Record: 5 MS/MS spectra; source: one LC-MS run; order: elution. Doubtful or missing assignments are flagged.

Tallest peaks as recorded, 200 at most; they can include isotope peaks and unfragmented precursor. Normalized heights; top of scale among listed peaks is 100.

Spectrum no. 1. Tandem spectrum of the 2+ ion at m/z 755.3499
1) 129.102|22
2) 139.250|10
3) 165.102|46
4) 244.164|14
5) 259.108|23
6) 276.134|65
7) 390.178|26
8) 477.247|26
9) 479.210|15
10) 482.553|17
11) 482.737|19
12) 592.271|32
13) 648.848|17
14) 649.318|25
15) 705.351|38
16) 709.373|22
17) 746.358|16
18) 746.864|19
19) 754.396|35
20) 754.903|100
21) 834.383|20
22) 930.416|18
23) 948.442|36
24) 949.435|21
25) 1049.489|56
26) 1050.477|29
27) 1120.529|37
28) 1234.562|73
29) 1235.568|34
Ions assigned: 477.247 = y4; 592.271 = y5 +D; 705.351 = y6 +L; 948.442 = y8 +N[Deamidated]Q; 1049.489 = y9 +T; 1120.529 = y10 +A; 1234.562 = y11 +N; 276.134 = b2 +FQ; 390.178 = b3 +N; 930.416 = y8-H2O; 259.108 = b2-NH3; 746.358 = precursor-H2O^2+; 746.864 = precursor-H2O^2+ 13C; 1235.568 = y11 13C
Top candidate: FQNATN[Deamidated]QLDNTSR
Certainty: weak
Not ruled out: FQNATNQ[Deamidated]LDNTSR (weak)

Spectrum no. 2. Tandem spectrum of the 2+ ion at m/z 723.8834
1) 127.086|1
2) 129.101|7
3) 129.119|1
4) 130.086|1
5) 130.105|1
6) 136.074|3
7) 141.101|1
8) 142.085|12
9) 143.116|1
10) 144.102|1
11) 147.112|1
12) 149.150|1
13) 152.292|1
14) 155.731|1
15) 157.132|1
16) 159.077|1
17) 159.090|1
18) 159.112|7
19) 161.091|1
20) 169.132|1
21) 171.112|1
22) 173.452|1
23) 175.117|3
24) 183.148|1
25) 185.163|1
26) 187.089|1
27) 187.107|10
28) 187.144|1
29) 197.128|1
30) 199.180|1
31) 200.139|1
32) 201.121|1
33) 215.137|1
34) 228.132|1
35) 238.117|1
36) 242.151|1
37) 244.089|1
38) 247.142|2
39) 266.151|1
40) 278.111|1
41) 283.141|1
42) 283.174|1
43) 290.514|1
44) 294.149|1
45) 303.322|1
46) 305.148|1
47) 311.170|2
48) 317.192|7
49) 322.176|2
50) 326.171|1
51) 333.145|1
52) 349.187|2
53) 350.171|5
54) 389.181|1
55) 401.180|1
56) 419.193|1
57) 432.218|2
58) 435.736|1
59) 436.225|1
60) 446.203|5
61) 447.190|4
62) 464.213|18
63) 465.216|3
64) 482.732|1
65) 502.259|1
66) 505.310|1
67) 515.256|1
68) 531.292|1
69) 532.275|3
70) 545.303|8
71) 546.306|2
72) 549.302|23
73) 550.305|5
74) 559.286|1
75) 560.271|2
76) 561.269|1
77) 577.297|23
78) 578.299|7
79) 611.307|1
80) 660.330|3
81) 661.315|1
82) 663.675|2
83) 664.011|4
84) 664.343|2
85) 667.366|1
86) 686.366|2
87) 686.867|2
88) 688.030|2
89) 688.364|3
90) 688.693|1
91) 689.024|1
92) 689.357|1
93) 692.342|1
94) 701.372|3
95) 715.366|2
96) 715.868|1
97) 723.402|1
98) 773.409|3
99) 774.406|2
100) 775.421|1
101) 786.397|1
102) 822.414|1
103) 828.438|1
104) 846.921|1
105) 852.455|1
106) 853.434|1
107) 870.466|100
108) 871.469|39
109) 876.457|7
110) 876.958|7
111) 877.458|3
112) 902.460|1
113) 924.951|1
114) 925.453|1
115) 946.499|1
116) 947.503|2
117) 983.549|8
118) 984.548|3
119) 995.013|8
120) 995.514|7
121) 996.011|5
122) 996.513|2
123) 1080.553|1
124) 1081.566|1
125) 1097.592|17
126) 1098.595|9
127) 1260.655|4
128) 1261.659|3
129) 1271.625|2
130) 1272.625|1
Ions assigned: 175.117 = y1 +R; 317.192 = y3 +AA; 432.218 = y4 +D; 545.303 = y5 +I; 660.330 = y6 +D; 773.409 = y7 +L; 870.466 = y8 +P; 435.736 = y8^2+; 983.549 = y9 +I; 1097.592 = y10 +N; 549.302 = y10^2+; 1260.655 = y11 +Y; 350.171 = b2 +K[Carboxymethyl]Y; 464.213 = b3 +N; 577.297 = b4 +I; 902.460 = b7 +PLD; 852.455 = y8-H2O; 853.434 = y8-NH3; 333.145 = b2-NH3; 446.203 = b3-H2O; 447.190 = b3-NH3; 559.286 = b4-H2O; 560.271 = b4-NH3; 159.112 = a1; 322.176 = a2; 715.366 = precursor-NH3^2+; 200.139 = int. NI-CO; 228.132 = int. NI; 278.111 = int. YN; 326.171 = int. PLD; 136.074 = Y immonium; 465.216 = b3 13C; 546.306 = y5 13C; 561.269 = b4-NH3 13C; 578.299 = b4 13C; 715.868 = precursor-NH3^2+ 13C; 774.406 = y7 13C; 871.469 = y8 13C; 984.548 = y9 13C; 1098.595 = y10 13C; 1261.659 = y11 13C
Top candidate: K[Carboxymethyl]YNIPLDIDAAR
Certainty: moderate

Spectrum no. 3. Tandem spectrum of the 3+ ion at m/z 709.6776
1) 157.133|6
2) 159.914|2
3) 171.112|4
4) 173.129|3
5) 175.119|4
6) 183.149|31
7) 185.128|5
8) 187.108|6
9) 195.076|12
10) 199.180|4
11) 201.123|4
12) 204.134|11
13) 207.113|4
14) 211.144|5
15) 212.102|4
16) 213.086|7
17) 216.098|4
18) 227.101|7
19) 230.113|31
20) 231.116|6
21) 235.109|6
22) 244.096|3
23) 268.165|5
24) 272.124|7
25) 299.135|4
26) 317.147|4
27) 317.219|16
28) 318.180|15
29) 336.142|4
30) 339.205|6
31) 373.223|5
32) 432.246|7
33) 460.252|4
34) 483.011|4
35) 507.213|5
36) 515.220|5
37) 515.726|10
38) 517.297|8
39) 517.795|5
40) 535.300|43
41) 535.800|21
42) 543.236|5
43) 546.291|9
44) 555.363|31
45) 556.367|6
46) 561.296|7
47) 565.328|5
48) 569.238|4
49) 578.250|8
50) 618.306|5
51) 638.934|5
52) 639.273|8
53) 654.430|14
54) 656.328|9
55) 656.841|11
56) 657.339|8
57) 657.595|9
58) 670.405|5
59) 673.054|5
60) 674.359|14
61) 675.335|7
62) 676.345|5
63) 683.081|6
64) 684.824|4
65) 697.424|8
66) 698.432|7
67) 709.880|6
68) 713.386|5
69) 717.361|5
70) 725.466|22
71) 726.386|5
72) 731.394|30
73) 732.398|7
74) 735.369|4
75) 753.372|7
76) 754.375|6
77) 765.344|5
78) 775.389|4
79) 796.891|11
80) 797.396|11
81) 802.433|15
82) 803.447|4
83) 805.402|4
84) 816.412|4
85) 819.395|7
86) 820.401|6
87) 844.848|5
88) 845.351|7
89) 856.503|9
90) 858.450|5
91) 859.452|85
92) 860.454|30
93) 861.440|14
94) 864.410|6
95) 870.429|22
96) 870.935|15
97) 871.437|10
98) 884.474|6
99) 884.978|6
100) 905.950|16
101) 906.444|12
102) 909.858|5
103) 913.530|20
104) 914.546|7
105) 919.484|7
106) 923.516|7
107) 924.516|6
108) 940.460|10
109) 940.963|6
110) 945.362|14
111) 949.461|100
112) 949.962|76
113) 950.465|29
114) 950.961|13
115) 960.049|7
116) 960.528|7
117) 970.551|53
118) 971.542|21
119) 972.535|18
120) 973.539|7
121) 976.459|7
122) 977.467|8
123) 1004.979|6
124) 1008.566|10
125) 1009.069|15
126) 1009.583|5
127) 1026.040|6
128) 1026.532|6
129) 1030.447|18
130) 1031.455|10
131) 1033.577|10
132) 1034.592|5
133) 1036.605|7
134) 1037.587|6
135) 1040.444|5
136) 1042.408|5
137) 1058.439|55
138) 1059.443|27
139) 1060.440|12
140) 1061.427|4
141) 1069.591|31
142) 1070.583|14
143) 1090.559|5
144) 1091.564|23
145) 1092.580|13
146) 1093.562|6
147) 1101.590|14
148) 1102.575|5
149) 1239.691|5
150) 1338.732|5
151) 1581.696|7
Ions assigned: 204.134 = y2 +GK; 317.219 = y3 +L; 432.246 = y4 +D; 731.394 = y7 +GLE; 802.433 = y8 +A; 859.452 = y9 +G; 1069.591 = y11 +PI; 535.300 = y11^2+; 1239.691 = y13 +GL; 753.372 = y15^2+ +E[Cation:Na]D; 796.891 = y16^2+ +S; 870.429 = y17^2+ +F; 905.950 = y18^2+ +A; 949.461 = y19^2+ +S; 230.113 = b2 +TQ; 317.147 = b3 +S; 945.362 = b9; 1058.439 = b10 +L; 187.108 = y2-NH3; 713.386 = y7-H2O; 940.460 = y19-H2O^2+; 1004.979 = y20-NH3^2+; 212.102 = b2-H2O; 213.086 = b2-NH3; 299.135 = b3-H2O; 1030.447 = a10; 171.112 = int. GL; 183.149 = int. LP-CO; 207.113 = int. FS-CO; 211.144 = int. LP; 216.098 = int. QS; 235.109 = int. FS; 268.165 = int. GLP; 339.205 = int. PIGA; 231.116 = b2 13C; 535.800 = y11^2+ 13C; 732.398 = y7 13C; 797.396 = y16^2+ 13C; 860.454 = y9 13C; 870.935 = y17^2+ 13C; 871.437 = y17^2+ 13C2; 940.963 = y19-H2O^2+ 13C; 949.962 = y19^2+ 13C; 950.465 = y19^2+ 13C2; 950.961 = y19^2+ 13C3; 1031.455 = a10 13C; 1059.443 = b10 13C; 1060.440 = b10 13C2
Top candidate: TQSAFSEDGLPIGAGLEDLGK and a sodium ion in place of a proton (+21.982 Da), position not fixed by the fragments
Certainty: strong
Species: [Clostridium] asparagiforme

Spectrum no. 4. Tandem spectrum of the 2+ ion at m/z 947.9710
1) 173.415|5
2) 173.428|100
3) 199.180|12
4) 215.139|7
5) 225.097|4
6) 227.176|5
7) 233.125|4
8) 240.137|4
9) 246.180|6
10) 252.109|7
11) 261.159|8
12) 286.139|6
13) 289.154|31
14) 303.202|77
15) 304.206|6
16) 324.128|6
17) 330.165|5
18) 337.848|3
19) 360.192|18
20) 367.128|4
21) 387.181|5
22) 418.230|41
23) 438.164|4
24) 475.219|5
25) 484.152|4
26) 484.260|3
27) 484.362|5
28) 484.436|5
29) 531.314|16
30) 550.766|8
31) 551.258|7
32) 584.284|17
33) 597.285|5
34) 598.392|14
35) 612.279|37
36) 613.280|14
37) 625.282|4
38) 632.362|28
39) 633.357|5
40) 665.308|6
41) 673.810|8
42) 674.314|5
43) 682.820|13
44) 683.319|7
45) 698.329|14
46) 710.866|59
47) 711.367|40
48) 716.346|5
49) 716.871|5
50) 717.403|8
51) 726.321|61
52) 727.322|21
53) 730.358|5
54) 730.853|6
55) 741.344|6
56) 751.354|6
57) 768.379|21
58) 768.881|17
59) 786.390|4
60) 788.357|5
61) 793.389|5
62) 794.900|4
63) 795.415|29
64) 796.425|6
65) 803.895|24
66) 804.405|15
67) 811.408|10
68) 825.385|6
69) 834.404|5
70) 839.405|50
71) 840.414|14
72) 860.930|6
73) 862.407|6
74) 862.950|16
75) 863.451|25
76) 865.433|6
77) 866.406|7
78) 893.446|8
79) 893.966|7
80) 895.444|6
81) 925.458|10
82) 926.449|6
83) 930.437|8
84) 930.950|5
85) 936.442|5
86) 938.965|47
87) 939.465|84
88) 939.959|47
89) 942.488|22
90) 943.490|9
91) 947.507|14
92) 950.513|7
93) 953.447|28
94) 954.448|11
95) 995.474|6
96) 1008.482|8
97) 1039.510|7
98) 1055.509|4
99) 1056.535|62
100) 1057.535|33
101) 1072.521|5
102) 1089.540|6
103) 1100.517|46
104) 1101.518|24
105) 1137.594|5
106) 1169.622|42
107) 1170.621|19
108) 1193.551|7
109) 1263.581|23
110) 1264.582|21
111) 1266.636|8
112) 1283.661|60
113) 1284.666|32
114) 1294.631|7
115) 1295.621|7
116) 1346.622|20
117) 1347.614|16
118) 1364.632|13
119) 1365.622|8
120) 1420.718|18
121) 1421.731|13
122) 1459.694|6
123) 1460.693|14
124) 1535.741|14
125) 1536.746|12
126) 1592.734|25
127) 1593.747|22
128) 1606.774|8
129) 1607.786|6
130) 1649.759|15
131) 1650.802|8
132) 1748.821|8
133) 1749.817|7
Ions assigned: no ion series assigned
Top candidate: no peptide assigned

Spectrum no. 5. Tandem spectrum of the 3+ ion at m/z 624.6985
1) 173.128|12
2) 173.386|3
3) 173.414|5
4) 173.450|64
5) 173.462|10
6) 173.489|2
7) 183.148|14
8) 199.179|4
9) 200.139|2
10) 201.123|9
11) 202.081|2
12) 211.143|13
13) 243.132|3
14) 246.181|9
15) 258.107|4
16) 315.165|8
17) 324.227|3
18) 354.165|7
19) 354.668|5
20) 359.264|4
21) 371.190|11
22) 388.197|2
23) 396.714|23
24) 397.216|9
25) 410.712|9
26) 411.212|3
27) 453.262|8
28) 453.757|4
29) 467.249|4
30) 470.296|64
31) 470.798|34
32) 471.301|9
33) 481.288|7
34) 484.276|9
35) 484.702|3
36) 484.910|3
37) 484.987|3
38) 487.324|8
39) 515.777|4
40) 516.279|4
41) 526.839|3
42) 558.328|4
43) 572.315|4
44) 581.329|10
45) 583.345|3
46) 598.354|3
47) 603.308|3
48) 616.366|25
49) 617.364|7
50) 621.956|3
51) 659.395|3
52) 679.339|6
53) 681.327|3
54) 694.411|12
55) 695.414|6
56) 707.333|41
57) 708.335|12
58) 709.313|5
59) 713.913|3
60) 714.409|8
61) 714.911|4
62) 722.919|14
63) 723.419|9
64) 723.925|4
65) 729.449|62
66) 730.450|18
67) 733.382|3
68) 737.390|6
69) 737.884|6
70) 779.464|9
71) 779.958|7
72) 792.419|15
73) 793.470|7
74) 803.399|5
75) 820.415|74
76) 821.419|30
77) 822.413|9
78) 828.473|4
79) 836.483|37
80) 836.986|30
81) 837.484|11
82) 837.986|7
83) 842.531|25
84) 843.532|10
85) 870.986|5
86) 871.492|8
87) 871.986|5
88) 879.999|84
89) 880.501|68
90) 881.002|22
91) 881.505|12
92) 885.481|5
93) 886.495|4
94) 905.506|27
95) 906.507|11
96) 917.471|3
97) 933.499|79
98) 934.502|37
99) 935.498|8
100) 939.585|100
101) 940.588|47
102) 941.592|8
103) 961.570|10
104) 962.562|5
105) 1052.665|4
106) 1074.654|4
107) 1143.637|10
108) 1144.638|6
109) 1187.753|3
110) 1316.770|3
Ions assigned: 246.181 = y2 +VK; 359.264 = y3 +I; 487.324 = y4 +Q; 616.366 = y5 +E; 729.449 = y6 +L; 842.531 = y7 +L; 939.585 = y8 +P; 470.296 = y8^2+; 1052.665 = y9 +L; 526.839 = y9^2+; 1316.770 = y11 +E[Cation:Na]I; 722.919 = y12^2+ +Q; 779.464 = y13^2+ +I; 836.483 = y14^2+ +N; 879.999 = y15^2+ +S; 201.123 = b2 +IS; 315.165 = b3 +N; 707.333 = b6 +IQE[Cation:Na]; 820.415 = b7 +I; 933.499 = b8 +L; 1143.637 = b10 +PL; 598.354 = y5-H2O; 713.913 = y12-H2O^2+; 714.409 = y12-NH3^2+; 871.492 = y15-NH3^2+; 173.128 = a2; 679.339 = a6; 792.419 = a7; 905.506 = a8; 183.148 = int. LP-CO; 202.081 = int. SN; 211.143 = int. LP; 243.132 = int. LE; 258.107 = int. EQ; 324.227 = int. ILP; 371.190 = int. LEQ; 484.276 = int. LLEQ; 581.329 = int. PLLEQ; 694.411 = int. PLLEQI; 470.798 = y8^2+ 13C; 471.301 = y8^2+ 13C2; 617.364 = y5 13C; 695.414 = int. PLLEQI 13C; 708.335 = b6 13C; 714.911 = y12-NH3^2+ 13C; 723.419 = y12^2+ 13C; 723.925 = y12^2+ 13C2; 730.450 = y6 13C; 821.419 = b7 13C; 836.986 = y14^2+ 13C; 837.484 = y14^2+ 13C2; 837.986 = y14^2+ 13C3; 843.532 = y7 13C; 871.986 = y15-NH3^2+ 13C; 880.501 = y15^2+ 13C; 881.002 = y15^2+ 13C2; 881.505 = y15^2+ 13C3; 906.507 = a8 13C; 934.502 = b8 13C; 935.498 = b8 13C2; 940.588 = y8 13C; 941.592 = y8 13C2; 1144.638 = b10 13C
Top candidate: ISNIQEILPLLEQIVK + a sodium ion in place of a proton (+21.982 Da) (site open)
Certainty: strong
Species: [Clostridium] asparagiforme

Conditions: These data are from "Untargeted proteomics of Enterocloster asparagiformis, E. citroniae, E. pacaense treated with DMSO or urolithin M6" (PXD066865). Conditions of this sample: material: cell lysate; treatment: vehicle (DMSO); time: 4 h. Peptides were produced with trypsin as the protease. Tandem mass spectra were obtained on Orbitrap Fusion.